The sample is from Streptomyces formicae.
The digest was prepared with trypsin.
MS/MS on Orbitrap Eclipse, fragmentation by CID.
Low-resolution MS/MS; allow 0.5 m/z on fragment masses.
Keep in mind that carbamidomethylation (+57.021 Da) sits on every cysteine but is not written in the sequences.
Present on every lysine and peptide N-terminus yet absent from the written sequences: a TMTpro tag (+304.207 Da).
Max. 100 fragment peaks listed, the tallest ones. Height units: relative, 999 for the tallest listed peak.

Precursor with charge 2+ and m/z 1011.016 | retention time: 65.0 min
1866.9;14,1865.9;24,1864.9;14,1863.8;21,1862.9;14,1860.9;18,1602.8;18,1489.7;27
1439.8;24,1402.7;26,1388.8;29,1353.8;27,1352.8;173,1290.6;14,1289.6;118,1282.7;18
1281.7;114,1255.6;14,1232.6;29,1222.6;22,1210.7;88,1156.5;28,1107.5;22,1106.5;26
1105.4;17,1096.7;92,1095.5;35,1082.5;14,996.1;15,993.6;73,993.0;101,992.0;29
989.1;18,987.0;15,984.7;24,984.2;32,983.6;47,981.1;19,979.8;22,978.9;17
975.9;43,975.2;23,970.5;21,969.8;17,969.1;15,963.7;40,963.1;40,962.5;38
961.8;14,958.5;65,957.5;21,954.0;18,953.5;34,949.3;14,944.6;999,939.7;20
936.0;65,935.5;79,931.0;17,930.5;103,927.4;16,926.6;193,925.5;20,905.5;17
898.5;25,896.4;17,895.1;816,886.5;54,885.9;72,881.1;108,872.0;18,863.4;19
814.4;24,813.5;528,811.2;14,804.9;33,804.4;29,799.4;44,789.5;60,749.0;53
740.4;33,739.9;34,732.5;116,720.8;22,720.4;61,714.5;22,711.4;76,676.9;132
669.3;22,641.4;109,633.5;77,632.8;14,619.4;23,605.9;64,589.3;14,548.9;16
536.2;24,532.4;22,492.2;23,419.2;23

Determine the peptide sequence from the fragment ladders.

Precursor: m/z 1011.016; charge: 2+; neutral mass: 2020.017 Da.

y series, C-terminal residue first, counted from water plus a proton (19.018):
y? 669.3: +650.3 = an open gap
y? 740.4: +71.1 = A
y? 925.5: +185.1 = possibly A + N, or G + Q
y? 1095.5: +170.0 = possibly A + V, or G + L/I
y? 1232.6: +137.1 = H
y? 1289.6: +57.0 = G
y? 1388.8: +99.2 = V
y? 1489.7: +100.9 = T
Last y -> MH+ (whole peptide): 531.3 = possibly A + R, or L/I + N, or Q + V, after taking off the terminal +304.21

b series read N-terminus first; origin at a proton (1.007):
b1 419.2: +418.2 = N with the terminal +304.21
b2 532.4: +113.2 = L/I
b3 633.5: +101.1 = T
b4 732.5: +99.0 = V
b5 789.5: +57.0 = G
b6 926.6: +137.1 = H
b7 983.6: +57.0 = G
b8 1096.7: +113.1 = L/I
b9 1210.7: +114.0 = N
b10 1281.7: +71.0 = A
b11 1352.8: +71.1 = A
b12 1439.8: +87.0 = S
(MH+ - H2O) less the final b ion: 563.2 = possibly K(+304.21) + M

Result: NLTVGHGLNAAS[563.2 Da], incomplete where a mass is shown. I and L are not distinguished.

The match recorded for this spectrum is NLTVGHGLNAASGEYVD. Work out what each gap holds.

- GEYVD: calculated 563.223, observed 563.2
The whole peptide comes to 2020.019 Da, against 2020.017 measured.

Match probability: 0.99
Assigned peaks: 669.3 -> y6 | 740.4 -> y7 +A | 925.5 -> y9 +NA | 1095.5 -> y11 +GL | 1232.6 -> y12 +H | 1289.6 -> y13 +G | 1388.8 -> y14 +V | 1489.7 -> y15 +T | 419.2 -> b1 +N | 532.4 -> b2 +L | 633.5 -> b3 +T | 732.5 -> b4 +V | 789.5 -> b5 +G | 926.6 -> b6 +H | 983.6 -> b7 +G | 1096.7 -> b8 +L | 1210.7 -> b9 +N | 1281.7 -> b10 +A | 641.4 -> b10^2+ | 1352.8 -> b11 +A | 676.9 -> b11^2+ | 1439.8 -> b12 +S | 813.5 -> b14^2+ +GE | 895.1 -> b15^2+ +Y | 944.6 -> b16^2+ +V | 714.5 -> b4-H2O | 898.5 -> a6 | 927.4 -> b6 iso1 | 1282.7 -> b10 iso1 | 1290.6 -> y13 iso1 | 1353.8 -> b11 iso1